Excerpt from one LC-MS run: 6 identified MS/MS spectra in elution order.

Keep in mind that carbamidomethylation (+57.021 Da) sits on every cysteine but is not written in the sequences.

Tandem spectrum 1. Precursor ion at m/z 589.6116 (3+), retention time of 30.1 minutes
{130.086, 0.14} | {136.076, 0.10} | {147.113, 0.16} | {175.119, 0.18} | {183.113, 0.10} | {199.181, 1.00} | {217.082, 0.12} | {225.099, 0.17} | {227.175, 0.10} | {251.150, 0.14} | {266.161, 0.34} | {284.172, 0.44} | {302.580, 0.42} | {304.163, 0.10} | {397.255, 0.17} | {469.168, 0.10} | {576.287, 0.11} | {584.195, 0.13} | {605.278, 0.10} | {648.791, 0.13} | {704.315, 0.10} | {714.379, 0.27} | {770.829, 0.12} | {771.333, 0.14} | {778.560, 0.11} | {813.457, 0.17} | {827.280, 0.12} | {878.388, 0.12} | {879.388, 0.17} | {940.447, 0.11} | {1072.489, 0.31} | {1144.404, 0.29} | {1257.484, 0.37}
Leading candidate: IIDESHDQDTTDLHK (almost certain)
Annotation:
{130.086, 0.14} [y1-NH3] | {136.076, 0.10} [?] | {147.113, 0.16} [y1] | {175.119, 0.18} [?] | {183.113, 0.10} [?] | {199.181, 1.00} [a2] | {217.082, 0.12} [internal ES] | {225.099, 0.17} [internal SH] | {227.175, 0.10} [b2] | {251.150, 0.14} [internal LH] | {266.161, 0.34} [y2-H2O] | {284.172, 0.44} [y2] | {302.580, 0.42} [?] | {304.163, 0.10} [?] | {397.255, 0.17} [y3] | {469.168, 0.10} [internal DESH] | {576.287, 0.11} [?] | {584.195, 0.13} [?] | {605.278, 0.10} [y10 2+] | {648.791, 0.13} [y11 2+] | {704.315, 0.10} [y12-H2O 2+] | {714.379, 0.27} [y6] | {770.829, 0.12} [y13 2+] | {771.333, 0.14} [y13 2+ iso1] | {778.560, 0.11} [?] | {813.457, 0.17} [?] | {827.280, 0.12} [?] | {878.388, 0.12} [?] | {879.388, 0.17} [?] | {940.447, 0.11} [?] | {1072.489, 0.31} [y9] | {1144.404, 0.29} [?] | {1257.484, 0.37} [?]

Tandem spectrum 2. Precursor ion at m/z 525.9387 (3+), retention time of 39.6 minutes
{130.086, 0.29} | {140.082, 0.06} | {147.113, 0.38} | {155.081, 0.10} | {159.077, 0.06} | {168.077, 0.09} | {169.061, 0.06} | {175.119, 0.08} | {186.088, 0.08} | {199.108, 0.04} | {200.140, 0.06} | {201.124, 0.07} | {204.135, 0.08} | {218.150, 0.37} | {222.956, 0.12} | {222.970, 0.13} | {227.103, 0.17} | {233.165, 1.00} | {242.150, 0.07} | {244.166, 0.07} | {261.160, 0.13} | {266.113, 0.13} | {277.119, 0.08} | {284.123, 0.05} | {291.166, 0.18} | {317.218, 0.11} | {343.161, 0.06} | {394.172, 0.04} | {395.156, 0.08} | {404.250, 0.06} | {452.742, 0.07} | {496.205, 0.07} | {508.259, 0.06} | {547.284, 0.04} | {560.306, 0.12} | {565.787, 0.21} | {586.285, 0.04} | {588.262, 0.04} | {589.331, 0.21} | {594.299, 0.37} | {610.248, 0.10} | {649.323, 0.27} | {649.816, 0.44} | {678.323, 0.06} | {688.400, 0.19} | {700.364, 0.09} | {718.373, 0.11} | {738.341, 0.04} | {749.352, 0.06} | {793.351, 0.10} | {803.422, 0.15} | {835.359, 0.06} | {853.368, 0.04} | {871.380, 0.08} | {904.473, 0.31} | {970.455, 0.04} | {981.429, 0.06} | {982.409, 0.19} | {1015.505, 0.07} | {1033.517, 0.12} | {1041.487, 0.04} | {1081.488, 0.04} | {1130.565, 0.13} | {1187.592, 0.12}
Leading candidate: FLQGPETDKNEVAK (almost certain)
Annotation:
{130.086, 0.29} [y1-NH3] | {140.082, 0.06} [?] | {147.113, 0.38} [y1] | {155.081, 0.10} [internal GP] | {159.077, 0.06} [?] | {168.077, 0.09} [?] | {169.061, 0.06} [?] | {175.119, 0.08} [?] | {186.088, 0.08} [internal QG] | {199.108, 0.04} [internal PE-CO] | {200.140, 0.06} [y2-H2O] | {201.124, 0.07} [y2-NH3] | {204.135, 0.08} [?] | {218.150, 0.37} [y2] | {222.956, 0.12} [?] | {222.970, 0.13} [?] | {227.103, 0.17} [internal PE] | {233.165, 1.00} [a2] | {242.150, 0.07} [internal LQ] | {244.166, 0.07} [?] | {261.160, 0.13} [b2] | {266.113, 0.13} [internal GPE-H2O] | {277.119, 0.08} [?] | {284.123, 0.05} [internal GPE] | {291.166, 0.18} [?] | {317.218, 0.11} [y3] | {343.161, 0.06} [internal NEV] | {394.172, 0.04} [?] | {395.156, 0.08} [?] | {404.250, 0.06} [?] | {452.742, 0.07} [y8 2+] | {496.205, 0.07} [?] | {508.259, 0.06} [y9-H2O 2+] | {547.284, 0.04} [?] | {560.306, 0.12} [y5] | {565.787, 0.21} [?] | {586.285, 0.04} [?] | {588.262, 0.04} [?] | {589.331, 0.21} [?] | {594.299, 0.37} [y11 2+] | {610.248, 0.10} [?] | {649.323, 0.27} [y12-H2O 2+] | {649.816, 0.44} [y12-NH3 2+] | {678.323, 0.06} [?] | {688.400, 0.19} [y6] | {700.364, 0.09} [?] | {718.373, 0.11} [?] | {738.341, 0.04} [?] | {749.352, 0.06} [?] | {793.351, 0.10} [?] | {803.422, 0.15} [y7] | {835.359, 0.06} [?] | {853.368, 0.04} [?] | {871.380, 0.08} [b8-NH3] | {904.473, 0.31} [y8] | {970.455, 0.04} [?] | {981.429, 0.06} [?] | {982.409, 0.19} [?] | {1015.505, 0.07} [y9-H2O] | {1033.517, 0.12} [y9] | {1041.487, 0.04} [?] | {1081.488, 0.04} [?] | {1130.565, 0.13} [?] | {1187.592, 0.12} [y11]
Looks chimeric with: EGFEGQISGK (2+), giving 204.14: y2; 291.17: y3; 404.25: y4; 589.33: y6; 718.37: y7

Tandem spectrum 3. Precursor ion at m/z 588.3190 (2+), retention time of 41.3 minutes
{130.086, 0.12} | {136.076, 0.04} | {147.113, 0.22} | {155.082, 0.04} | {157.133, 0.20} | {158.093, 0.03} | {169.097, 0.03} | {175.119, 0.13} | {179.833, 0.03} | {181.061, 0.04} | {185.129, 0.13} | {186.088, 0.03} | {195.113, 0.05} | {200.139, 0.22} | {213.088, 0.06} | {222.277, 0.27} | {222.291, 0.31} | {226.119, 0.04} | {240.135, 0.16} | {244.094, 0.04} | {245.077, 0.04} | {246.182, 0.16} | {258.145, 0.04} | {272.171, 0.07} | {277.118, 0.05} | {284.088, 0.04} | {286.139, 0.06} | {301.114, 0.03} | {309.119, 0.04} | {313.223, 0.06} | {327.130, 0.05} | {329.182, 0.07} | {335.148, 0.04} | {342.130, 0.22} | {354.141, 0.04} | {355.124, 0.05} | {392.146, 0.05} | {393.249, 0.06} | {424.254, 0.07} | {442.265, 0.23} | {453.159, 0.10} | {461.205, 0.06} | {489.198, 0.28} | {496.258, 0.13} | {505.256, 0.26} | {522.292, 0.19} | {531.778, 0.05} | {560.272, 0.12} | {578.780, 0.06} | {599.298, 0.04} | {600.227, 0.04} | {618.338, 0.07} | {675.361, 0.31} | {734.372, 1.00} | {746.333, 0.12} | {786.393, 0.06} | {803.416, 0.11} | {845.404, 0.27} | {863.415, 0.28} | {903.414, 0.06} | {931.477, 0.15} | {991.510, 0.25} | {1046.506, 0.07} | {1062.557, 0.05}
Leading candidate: LAKEPDEFVK (almost certain)
Annotation:
{130.086, 0.12} [y1-NH3] | {136.076, 0.04} [?] | {147.113, 0.22} [y1] | {155.082, 0.04} [?] | {157.133, 0.20} [a2] | {158.093, 0.03} [?] | {169.097, 0.03} [?] | {175.119, 0.13} [?] | {179.833, 0.03} [?] | {181.061, 0.04} [?] | {185.129, 0.13} [b2] | {186.088, 0.03} [?] | {195.113, 0.05} [?] | {200.139, 0.22} [internal AK] | {213.088, 0.06} [internal PD] | {222.277, 0.27} [?] | {222.291, 0.31} [?] | {226.119, 0.04} [?] | {240.135, 0.16} [internal KE-H2O] | {244.094, 0.04} [?] | {245.077, 0.04} [internal DE] | {246.182, 0.16} [y2] | {258.145, 0.04} [internal KE] | {272.171, 0.07} [?] | {277.118, 0.05} [internal EF] | {284.088, 0.04} [?] | {286.139, 0.06} [?] | {301.114, 0.03} [?] | {309.119, 0.04} [?] | {313.223, 0.06} [b3] | {327.130, 0.05} [?] | {329.182, 0.07} [internal AKE] | {335.148, 0.04} [?] | {342.130, 0.22} [internal EPD] | {354.141, 0.04} [?] | {355.124, 0.05} [?] | {392.146, 0.05} [internal DEF] | {393.249, 0.06} [y3] | {424.254, 0.07} [b4-H2O] | {442.265, 0.23} [b4] | {453.159, 0.10} [?] | {461.205, 0.06} [?] | {489.198, 0.28} [internal PDEF] | {496.258, 0.13} [y8 2+] | {505.256, 0.26} [?] | {522.292, 0.19} [y4] | {531.778, 0.05} [y9 2+] | {560.272, 0.12} [?] | {578.780, 0.06} [?] | {599.298, 0.04} [?] | {600.227, 0.04} [?] | {618.338, 0.07} [?] | {675.361, 0.31} [?] | {734.372, 1.00} [y6] | {746.333, 0.12} [?] | {786.393, 0.06} [?] | {803.416, 0.11} [?] | {845.404, 0.27} [y7-H2O] | {863.415, 0.28} [y7] | {903.414, 0.06} [?] | {931.477, 0.15} [?] | {991.510, 0.25} [y8] | {1046.506, 0.07} [?] | {1062.557, 0.05} [?]

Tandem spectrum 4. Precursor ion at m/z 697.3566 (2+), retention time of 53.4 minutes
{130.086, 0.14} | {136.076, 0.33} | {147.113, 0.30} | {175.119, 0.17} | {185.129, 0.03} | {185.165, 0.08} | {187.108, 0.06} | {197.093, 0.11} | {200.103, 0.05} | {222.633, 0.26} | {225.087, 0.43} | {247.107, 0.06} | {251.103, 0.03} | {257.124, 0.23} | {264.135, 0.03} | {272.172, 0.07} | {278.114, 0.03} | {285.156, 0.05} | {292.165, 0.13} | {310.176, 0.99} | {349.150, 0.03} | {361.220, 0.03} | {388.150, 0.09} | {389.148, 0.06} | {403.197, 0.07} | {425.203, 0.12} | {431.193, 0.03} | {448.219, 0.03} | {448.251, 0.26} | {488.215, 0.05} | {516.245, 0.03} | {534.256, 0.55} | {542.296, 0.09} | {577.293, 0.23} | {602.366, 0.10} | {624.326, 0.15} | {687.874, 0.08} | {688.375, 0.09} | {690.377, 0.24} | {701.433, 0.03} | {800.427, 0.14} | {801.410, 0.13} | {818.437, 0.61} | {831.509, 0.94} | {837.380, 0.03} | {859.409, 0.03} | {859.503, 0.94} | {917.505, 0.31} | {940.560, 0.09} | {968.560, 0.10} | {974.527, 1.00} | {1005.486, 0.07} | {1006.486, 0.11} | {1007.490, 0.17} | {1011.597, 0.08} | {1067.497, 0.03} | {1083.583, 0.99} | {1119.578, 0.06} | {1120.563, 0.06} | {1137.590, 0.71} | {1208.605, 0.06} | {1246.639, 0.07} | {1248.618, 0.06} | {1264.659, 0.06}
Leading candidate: GAQYGVQIESSVR (almost certain)
Annotation:
{130.086, 0.14} [?] | {136.076, 0.33} [immonium Y] | {147.113, 0.30} [?] | {175.119, 0.17} [y1] | {185.129, 0.03} [?] | {185.165, 0.08} [?] | {187.108, 0.06} [?] | {197.093, 0.11} [?] | {200.103, 0.05} [?] | {222.633, 0.26} [?] | {225.087, 0.43} [?] | {247.107, 0.06} [?] | {251.103, 0.03} [?] | {257.124, 0.23} [b3] | {264.135, 0.03} [?] | {272.172, 0.07} [?] | {278.114, 0.03} [?] | {285.156, 0.05} [internal GVQ] | {292.165, 0.13} [?] | {310.176, 0.99} [?] | {349.150, 0.03} [internal QYG] | {361.220, 0.03} [y3] | {388.150, 0.09} [?] | {389.148, 0.06} [?] | {403.197, 0.07} [?] | {425.203, 0.12} [?] | {431.193, 0.03} [?] | {448.219, 0.03} [internal QYGV] | {448.251, 0.26} [y4] | {488.215, 0.05} [?] | {516.245, 0.03} [?] | {534.256, 0.55} [?] | {542.296, 0.09} [?] | {577.293, 0.23} [y5] | {602.366, 0.10} [?] | {624.326, 0.15} [y11-H2O 2+] | {687.874, 0.08} [?] | {688.375, 0.09} [?] | {690.377, 0.24} [y6] | {701.433, 0.03} [?] | {800.427, 0.14} [y7-H2O] | {801.410, 0.13} [y7-NH3] | {818.437, 0.61} [y7] | {831.509, 0.94} [?] | {837.380, 0.03} [?] | {859.409, 0.03} [?] | {859.503, 0.94} [?] | {917.505, 0.31} [y8] | {940.560, 0.09} [?] | {968.560, 0.10} [?] | {974.527, 1.00} [y9] | {1005.486, 0.07} [?] | {1006.486, 0.11} [?] | {1007.490, 0.17} [?] | {1011.597, 0.08} [?] | {1067.497, 0.03} [?] | {1083.583, 0.99} [?] | {1119.578, 0.06} [y10-H2O] | {1120.563, 0.06} [y10-NH3] | {1137.590, 0.71} [y10] | {1208.605, 0.06} [?] | {1246.639, 0.07} [?] | {1248.618, 0.06} [y11-NH3] | {1264.659, 0.06} [?]

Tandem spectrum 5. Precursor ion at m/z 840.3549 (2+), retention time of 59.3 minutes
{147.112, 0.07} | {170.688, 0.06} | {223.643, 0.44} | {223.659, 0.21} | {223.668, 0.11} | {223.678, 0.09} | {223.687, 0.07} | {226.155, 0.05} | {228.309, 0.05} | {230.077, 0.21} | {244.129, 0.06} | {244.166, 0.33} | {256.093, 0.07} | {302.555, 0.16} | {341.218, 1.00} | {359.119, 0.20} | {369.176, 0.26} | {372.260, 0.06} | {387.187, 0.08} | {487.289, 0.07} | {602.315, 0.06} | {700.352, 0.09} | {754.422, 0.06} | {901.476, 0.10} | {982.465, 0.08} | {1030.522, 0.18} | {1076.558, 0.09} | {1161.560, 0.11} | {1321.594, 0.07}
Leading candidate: NDECMEWLDDKPK (almost certain)
Annotation:
{147.112, 0.07} [y1] | {170.688, 0.06} [?] | {223.643, 0.44} [?] | {223.659, 0.21} [?] | {223.668, 0.11} [?] | {223.678, 0.09} [?] | {223.687, 0.07} [?] | {226.155, 0.05} [y2-H2O] | {228.309, 0.05} [?] | {230.077, 0.21} [b2] | {244.129, 0.06} [?] | {244.166, 0.33} [y2] | {256.093, 0.07} [?] | {302.555, 0.16} [?] | {341.218, 1.00} [?] | {359.119, 0.20} [b3] | {369.176, 0.26} [?] | {372.260, 0.06} [y3] | {387.187, 0.08} [?] | {487.289, 0.07} [y4] | {602.315, 0.06} [y5] | {700.352, 0.09} [?] | {754.422, 0.06} [?] | {901.476, 0.10} [y7] | {982.465, 0.08} [?] | {1030.522, 0.18} [y8] | {1076.558, 0.09} [?] | {1161.560, 0.11} [y9] | {1321.594, 0.07} [y10]

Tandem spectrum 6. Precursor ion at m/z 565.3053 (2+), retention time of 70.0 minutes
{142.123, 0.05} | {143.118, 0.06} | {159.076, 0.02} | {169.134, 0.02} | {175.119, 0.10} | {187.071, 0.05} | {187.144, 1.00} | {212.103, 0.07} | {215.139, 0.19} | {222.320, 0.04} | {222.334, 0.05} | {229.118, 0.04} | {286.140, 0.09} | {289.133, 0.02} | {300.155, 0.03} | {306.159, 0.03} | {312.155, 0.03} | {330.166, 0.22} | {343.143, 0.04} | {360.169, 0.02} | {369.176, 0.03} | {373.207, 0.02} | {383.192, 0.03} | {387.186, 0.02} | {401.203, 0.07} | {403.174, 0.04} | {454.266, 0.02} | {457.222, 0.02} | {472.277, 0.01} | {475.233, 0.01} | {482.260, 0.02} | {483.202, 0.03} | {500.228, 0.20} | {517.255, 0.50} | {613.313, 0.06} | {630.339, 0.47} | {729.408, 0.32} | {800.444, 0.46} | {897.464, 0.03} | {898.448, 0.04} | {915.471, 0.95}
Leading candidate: TLDAVLPNMR (almost certain)
Annotation:
{142.123, 0.05} [?] | {143.118, 0.06} [?] | {159.076, 0.02} [internal DA-CO] | {169.134, 0.02} [?] | {175.119, 0.10} [y1] | {187.071, 0.05} [internal DA] | {187.144, 1.00} [a2] | {212.103, 0.07} [internal PN] | {215.139, 0.19} [b2] | {222.320, 0.04} [?] | {222.334, 0.05} [?] | {229.118, 0.04} [internal LD] | {286.140, 0.09} [internal DAV] | {289.133, 0.02} [y2-NH3] | {300.155, 0.03} [internal LDA] | {306.159, 0.03} [y2] | {312.155, 0.03} [b3-H2O] | {330.166, 0.22} [b3] | {343.143, 0.04} [internal PNM] | {360.169, 0.02} [?] | {369.176, 0.03} [?] | {373.207, 0.02} [a4] | {383.192, 0.03} [b4-H2O] | {387.186, 0.02} [?] | {401.203, 0.07} [b4] | {403.174, 0.04} [y3-NH3] | {454.266, 0.02} [?] | {457.222, 0.02} [?] | {472.277, 0.01} [?] | {475.233, 0.01} [?] | {482.260, 0.02} [b5-H2O] | {483.202, 0.03} [?] | {500.228, 0.20} [y4-NH3] | {517.255, 0.50} [y4] | {613.313, 0.06} [y5-NH3] | {630.339, 0.47} [y5] | {729.408, 0.32} [y6] | {800.444, 0.46} [y7] | {897.464, 0.03} [y8-H2O] | {898.448, 0.04} [y8-NH3] | {915.471, 0.95} [y8]

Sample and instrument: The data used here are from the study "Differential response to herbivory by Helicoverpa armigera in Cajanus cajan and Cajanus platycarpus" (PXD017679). Sample organism: Cajanus cajan. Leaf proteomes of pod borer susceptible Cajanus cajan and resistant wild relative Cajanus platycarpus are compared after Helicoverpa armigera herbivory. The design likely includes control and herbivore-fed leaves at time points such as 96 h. Sample details: material: leaf. The peptides result from digestion with trypsin. Instrument | Q Exactive HF.